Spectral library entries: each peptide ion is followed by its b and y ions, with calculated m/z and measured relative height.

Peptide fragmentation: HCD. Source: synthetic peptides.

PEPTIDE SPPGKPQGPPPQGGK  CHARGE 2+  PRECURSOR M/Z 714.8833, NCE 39
147.113 : 24 y1, 185.092 : 65 b2, 204.134 : 16 y2, 261.156 : 32 y3, 282.145 : 19 b3,
486.267 : 35 y5, 583.320 : 69 y6, 622.841 : 20 y13²⁺, 671.367 : 17 y14²⁺, 680.373 : 75 y7,
737.394 : 68 y8, 962.505 : 100 y10, 1147.622 : 17 y12, 1244.675 : 82 y13

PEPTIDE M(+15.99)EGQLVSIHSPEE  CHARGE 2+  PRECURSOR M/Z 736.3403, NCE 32
148.060 : 11 y1, 277.085 : 93 b2, 334.107 : 45 b3, 374.156 : 100 y3, 461.188 : 50 y4,
462.165 : 68 b4, 549.766 : 3 b10²⁺, 575.249 : 32 b5, 598.247 : 69 y5, 662.814 : 2 b12²⁺,
674.318 : 9 b6, 711.331 : 13 y6, 761.350 : 3 b7, 798.363 : 70 y7, 874.434 : 4 b8,
897.431 : 47 y8, 1010.515 : 30 y9, 1011.493 : 15 b9, 1098.525 : 6 b10, 1138.574 : 6 y10,
1195.595 : 28 y11, 1324.638 : 5 y12

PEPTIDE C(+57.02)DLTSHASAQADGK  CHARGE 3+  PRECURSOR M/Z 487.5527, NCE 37
147.113 : 22 y1, 204.134 : 100 y2, 276.065 : 55 b2, 319.161 : 34 y3, 357.647 : 8 b6²⁺,
389.149 : 14 b3, 390.198 : 32 y4, 393.166 : 4 b7²⁺, 436.682 : 2 b8²⁺, 442.715 : 37 y9²⁺,
486.231 : 17 y10²⁺, 490.197 : 2 b4, 518.257 : 11 y5, 536.755 : 17 y11²⁺, 577.229 : 2 b5,
589.294 : 19 y6, 593.297 : 7 y12²⁺, 650.810 : 6 y13²⁺, 676.326 : 48 y7, 714.288 : 1 b6,
747.363 : 60 y8, 785.325 : 2 b7, 872.357 : 2 b8, 884.422 : 9 y9, 943.394 : 2 b9,
971.454 : 7 y10, 1072.502 : 4 y11

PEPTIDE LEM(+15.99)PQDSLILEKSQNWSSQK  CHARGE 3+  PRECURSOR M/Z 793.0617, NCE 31
147.113 : 5 y1, 243.134 : 47 b2, 275.171 : 5 y2, 362.203 : 11 y3, 390.169 : 26 b3,
449.235 : 12 y4, 546.775 : 7 y9²⁺, 611.297 : 5 y10²⁺, 635.315 : 8 y5, 667.839 : 11 y11²⁺,
724.381 : 6 y12²⁺, 749.358 : 10 y6, 780.923 : 2 y13²⁺, 824.439 : 7 y14²⁺, 877.416 : 6 y7,
881.952 : 14 y15²⁺, 930.424 : 3 b8, 945.981 : 8 y16²⁺, 964.448 : 31 y8, 994.508 : 100 y17²⁺,
1043.508 : 2 b9, 1068.026 : 11 y18²⁺, 1092.543 : 15 y9, 1221.586 : 13 y10, 1334.670 : 14 y11,
1447.754 : 6 y12

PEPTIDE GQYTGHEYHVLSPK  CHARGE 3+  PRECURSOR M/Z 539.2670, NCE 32
147.113 : 16 y1, 186.087 : 96 b2, 244.166 : 83 y2, 331.198 : 42 y3, 340.708 : 8 y6²⁺,
349.151 : 7 b3, 387.164 : 2 b7²⁺, 422.240 : 9 y7²⁺, 444.282 : 21 y4, 537.225 : 8 b9²⁺,
543.350 : 23 y5, 555.291 : 40 y9²⁺, 583.801 : 59 y10²⁺, 586.760 : 4 b10²⁺, 634.325 : 72 y11²⁺,
643.302 : 3 b11²⁺, 644.279 : 1 b6, 680.409 : 16 y6, 686.818 : 3 b12²⁺, 715.857 : 100 y12²⁺,
773.321 : 2 b7, 843.472 : 19 y7, 936.385 : 2 b8, 972.515 : 22 y8, 1073.443 : 1 b9,
1109.574 : 2 y9, 1166.595 : 5 y10

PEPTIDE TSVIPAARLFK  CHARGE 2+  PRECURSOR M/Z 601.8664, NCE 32
147.113 : 4 y1, 189.087 : 6 b2, 288.155 : 20 b3, 401.239 : 3 b4, 401.750 : 16 y7²⁺,
458.292 : 3 y8²⁺, 634.404 : 2 y5, 705.441 : 4 y6, 802.493 : 100 y7, 915.577 : 11 y8,
1014.646 : 4 y9, 1056.620 : 1 b10

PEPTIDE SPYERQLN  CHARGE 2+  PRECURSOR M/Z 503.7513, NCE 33
133.061 : 30 y1, 185.092 : 24 b2, 246.145 : 4 y2, 348.155 : 4 b3, 381.182 : 10 b6²⁺,
411.709 : 3 y6²⁺, 437.725 : 3 b7²⁺, 460.235 : 48 y7²⁺, 477.198 : 2 b4, 530.305 : 17 y4,
633.299 : 7 b5, 659.347 : 46 y5, 761.358 : 16 b6, 822.410 : 100 y6, 874.442 : 10 b7,
919.463 : 9 y7

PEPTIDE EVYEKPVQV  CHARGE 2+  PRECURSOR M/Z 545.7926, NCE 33
118.086 : 36 y1, 229.118 : 98 b2, 246.145 : 43 y2, 345.213 : 5 y3, 392.182 : 5 b3,
423.224 : 10 b7²⁺, 442.266 : 100 y4, 521.224 : 5 b4, 570.361 : 60 y5, 699.404 : 36 y6,
746.372 : 14 b6, 845.440 : 21 b7, 862.467 : 90 y7, 961.535 : 5 y8, 973.499 : 2 b8

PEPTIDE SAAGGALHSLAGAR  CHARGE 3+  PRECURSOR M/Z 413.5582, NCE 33
159.076 : 76 b2, 175.119 : 20 y1, 230.114 : 6 b3, 246.156 : 2 y2, 303.178 : 11 y3,
356.198 : 53 y7²⁺, 374.215 : 23 y4, 412.741 : 11 y8²⁺, 448.259 : 5 y9²⁺, 476.770 : 12 y10²⁺,
487.299 : 27 y5, 505.281 : 38 y11²⁺, 540.799 : 35 y12²⁺, 574.331 : 100 y6, 576.318 : 5 y13²⁺,
711.390 : 64 y7, 824.474 : 11 y8

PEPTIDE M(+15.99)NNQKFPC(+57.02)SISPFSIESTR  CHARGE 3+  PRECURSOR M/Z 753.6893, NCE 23
175.119 : 3 y1, 262.086 : 6 b2, 363.199 : 3 y3, 376.129 : 2 b3, 468.743 : 54 y8²⁺,
492.241 : 7 y4, 504.187 : 2 b4, 512.259 : 38 y9²⁺, 518.721 : 8 b8²⁺, 562.237 : 19 b9²⁺,
618.779 : 24 b10²⁺, 632.282 : 2 b5, 662.295 : 53 b11²⁺, 692.357 : 13 y6, 710.821 : 2 b12²⁺,
740.859 : 28 y13²⁺, 779.350 : 23 b6, 784.355 : 2 b13²⁺, 814.393 : 2 y14²⁺, 839.426 : 10 y7,
876.403 : 8 b7, 878.440 : 2 y15²⁺, 936.479 : 100 y8, 942.470 : 3 y16²⁺, 948.935 : 11 b16²⁺,
999.491 : 7 y17²⁺, 1023.511 : 68 y9, 1123.466 : 3 b9, 1136.595 : 3 y10, 1223.627 : 6 y11,
1236.550 : 8 b10, 1323.582 : 9 b11

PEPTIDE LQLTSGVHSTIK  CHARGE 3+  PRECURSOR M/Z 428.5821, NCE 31
147.113 : 43 y1, 242.150 : 75 b2, 260.197 : 11 y2, 293.171 : 13 y5²⁺, 342.706 : 5 y6²⁺,
355.234 : 3 b3, 361.245 : 11 y3, 371.216 : 20 y7²⁺, 414.732 : 52 y8²⁺, 448.277 : 39 y4,
465.256 : 64 y9²⁺, 521.798 : 16 y10²⁺, 585.336 : 64 y5, 684.404 : 12 y6, 741.425 : 48 y7,
828.457 : 100 y8, 929.505 : 56 y9, 1042.589 : 2 y10

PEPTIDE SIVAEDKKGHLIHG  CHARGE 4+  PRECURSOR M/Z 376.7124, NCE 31
201.123 : 25 b2, 213.098 : 94 y2, 288.666 : 3 y5²⁺, 297.184 : 2 y8³⁺, 300.192 : 2 b3,
317.177 : 4 y6²⁺, 326.182 : 17 y3, 335.526 : 4 y9³⁺, 371.229 : 2 b4, 378.540 : 3 y10³⁺,
381.224 : 7 y7²⁺, 402.219 : 41 y11³⁺, 435.242 : 18 y12³⁺, 439.266 : 8 y4, 445.272 : 28 y8²⁺,
502.785 : 29 y9²⁺, 567.307 : 37 y10²⁺, 576.325 : 5 y5, 602.825 : 100 y11²⁺, 633.347 : 23 y6,
652.359 : 5 y12²⁺, 761.442 : 18 y7, 889.537 : 3 y8, 1004.564 : 2 y9

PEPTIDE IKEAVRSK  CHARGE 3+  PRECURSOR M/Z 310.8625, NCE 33
147.113 : 65 y1, 234.145 : 29 y2, 280.679 : 6 y5²⁺, 345.201 : 6 y6²⁺, 390.246 : 20 y3,
489.314 : 26 y4, 560.352 : 78 y5, 689.394 : 100 y6

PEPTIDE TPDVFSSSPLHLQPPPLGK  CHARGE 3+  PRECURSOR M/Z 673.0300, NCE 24
147.113 : 3 y1, 199.108 : 11 b2, 204.134 : 7 y2, 314.135 : 24 b3, 413.203 : 38 b4,
414.271 : 2 y4, 493.793 : 8 y9²⁺, 511.324 : 4 y5, 560.271 : 11 b5, 584.785 : 14 b11²⁺,
598.861 : 10 y11²⁺, 608.377 : 41 y6, 641.327 : 11 b12²⁺, 642.377 : 9 y12²⁺, 647.304 : 3 b6,
685.893 : 19 y13²⁺, 705.357 : 21 b13²⁺, 729.409 : 58 y14²⁺, 736.435 : 7 y7, 753.883 : 1 b14²⁺,
802.409 : 1 b15²⁺, 802.943 : 100 y15²⁺, 821.368 : 1 b8, 849.519 : 7 y8, 852.478 : 15 y16²⁺,
907.478 : 2 b17²⁺, 909.991 : 20 y17²⁺, 958.517 : 3 y18²⁺, 986.578 : 2 y9, 1031.504 : 2 b10,
1196.715 : 1 y11, 1409.706 : 2 b13